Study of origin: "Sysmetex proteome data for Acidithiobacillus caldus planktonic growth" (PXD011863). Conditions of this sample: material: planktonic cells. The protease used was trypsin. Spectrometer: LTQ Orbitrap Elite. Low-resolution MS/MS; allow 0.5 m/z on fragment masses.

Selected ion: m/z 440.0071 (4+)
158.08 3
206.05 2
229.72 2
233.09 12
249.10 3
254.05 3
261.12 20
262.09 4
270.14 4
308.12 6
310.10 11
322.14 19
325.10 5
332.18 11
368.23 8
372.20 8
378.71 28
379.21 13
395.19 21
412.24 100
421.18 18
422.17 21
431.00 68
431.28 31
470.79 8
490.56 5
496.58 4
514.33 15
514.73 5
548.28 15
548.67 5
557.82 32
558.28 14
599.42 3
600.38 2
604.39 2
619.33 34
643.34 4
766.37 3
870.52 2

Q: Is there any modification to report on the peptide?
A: Negative.

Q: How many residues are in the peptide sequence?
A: The peptide is 16 residues long.

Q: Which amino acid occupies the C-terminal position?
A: R = arginine.

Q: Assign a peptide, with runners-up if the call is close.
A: IRFPESSAIGIKPVSR
Match probability: 0.99

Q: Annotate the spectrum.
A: 557.82: y11++, 378.71: y7++, 322.14: b5++, 514.33: b4 or y10++, 470.79: y9++, 643.34: b5, 270.14: b2, 158.08: y1-NH3, 870.52: b8-H2O

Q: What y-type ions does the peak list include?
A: y7, y9 and y11.

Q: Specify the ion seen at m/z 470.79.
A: At m/z 470.79 the ion is y9++, which denotes the last 9 residues (AIGIKPVSR), charge 2+.